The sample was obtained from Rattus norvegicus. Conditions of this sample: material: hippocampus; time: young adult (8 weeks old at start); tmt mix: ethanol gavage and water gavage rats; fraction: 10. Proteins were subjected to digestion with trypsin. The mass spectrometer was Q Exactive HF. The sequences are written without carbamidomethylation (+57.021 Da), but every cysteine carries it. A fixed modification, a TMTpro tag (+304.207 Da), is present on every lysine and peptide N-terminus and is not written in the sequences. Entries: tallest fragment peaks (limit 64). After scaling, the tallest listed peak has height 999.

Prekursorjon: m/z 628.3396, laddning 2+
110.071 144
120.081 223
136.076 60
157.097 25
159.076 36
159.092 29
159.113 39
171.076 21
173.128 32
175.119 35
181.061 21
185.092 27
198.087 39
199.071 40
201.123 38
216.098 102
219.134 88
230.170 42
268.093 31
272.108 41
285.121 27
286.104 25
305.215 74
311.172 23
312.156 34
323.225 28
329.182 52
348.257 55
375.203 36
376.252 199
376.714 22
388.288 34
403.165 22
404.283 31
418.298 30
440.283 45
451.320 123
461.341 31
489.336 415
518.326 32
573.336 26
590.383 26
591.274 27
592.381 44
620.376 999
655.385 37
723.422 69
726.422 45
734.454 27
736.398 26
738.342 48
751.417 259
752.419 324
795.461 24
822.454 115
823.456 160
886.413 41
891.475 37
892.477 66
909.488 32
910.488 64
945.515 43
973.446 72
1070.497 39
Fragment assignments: 219.13 is y2 | 376.25 is b1 | 489.34 is b2 | 620.38 is b3 | 751.42 is b4 | 822.45 is b5 | 909.49 is b6 | 201.12 is y2-H2O | 329.18 is y3-H2O | 891.48 is b6-H2O | 348.26 is a1 | 461.34 is a2 | 592.38 is a3 | 723.42 is a4 | 159.08 is int AS | 198.09 is int SQ-H2O | 216.10 is int SQ | 305.22 is intact tag
Ranking:
1. AIMMASQSL - 0.99
PTMs: only the fixed ones; Chemical formula: C47[13C]7H95N11[15N]2O16S2; Intensity explained: 53%; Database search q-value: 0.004; Source protein: Acetyl-CoA acetyltransferase, mitochondrial (Acat1, P17764); Species: Rattus norvegicus; Precursor neutral mass: 1254.665 Da; Order not shown by the fragments: S8-L9